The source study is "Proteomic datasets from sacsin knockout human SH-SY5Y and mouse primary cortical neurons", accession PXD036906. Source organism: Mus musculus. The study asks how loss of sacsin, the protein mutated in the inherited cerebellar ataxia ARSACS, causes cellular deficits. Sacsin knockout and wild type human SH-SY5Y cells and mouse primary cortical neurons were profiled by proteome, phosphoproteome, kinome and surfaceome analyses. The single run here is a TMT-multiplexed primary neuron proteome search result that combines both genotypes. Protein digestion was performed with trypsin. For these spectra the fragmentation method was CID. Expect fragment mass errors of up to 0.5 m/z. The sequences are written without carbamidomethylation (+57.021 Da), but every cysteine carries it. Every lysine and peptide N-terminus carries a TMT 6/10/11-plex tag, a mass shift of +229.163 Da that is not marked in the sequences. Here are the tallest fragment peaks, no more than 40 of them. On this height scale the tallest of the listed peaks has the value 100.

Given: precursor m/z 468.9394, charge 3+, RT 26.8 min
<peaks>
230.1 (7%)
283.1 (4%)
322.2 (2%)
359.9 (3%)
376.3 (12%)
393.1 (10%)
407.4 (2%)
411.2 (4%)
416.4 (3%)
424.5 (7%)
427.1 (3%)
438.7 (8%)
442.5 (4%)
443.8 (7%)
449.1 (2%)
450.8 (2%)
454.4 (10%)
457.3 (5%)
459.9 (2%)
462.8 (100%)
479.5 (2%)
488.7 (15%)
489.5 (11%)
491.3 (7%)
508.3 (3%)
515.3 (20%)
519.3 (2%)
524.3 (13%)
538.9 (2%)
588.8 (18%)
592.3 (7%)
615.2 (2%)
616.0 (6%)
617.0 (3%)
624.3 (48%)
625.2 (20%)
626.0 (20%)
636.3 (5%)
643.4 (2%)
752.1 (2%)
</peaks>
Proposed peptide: VRPACTDK
Probability: 0.99
Modifications: only the fixed ones | Mass error: +0.2 ppm | Intensity explained: 38% | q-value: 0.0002
Matched peaks: {"y1": 376.3, "y2": 491.3, "y3": 592.3, "b5^2": 407.4, "b7^2": 515.3, "a2": 457.3, "prec-H2O^3": 462.8}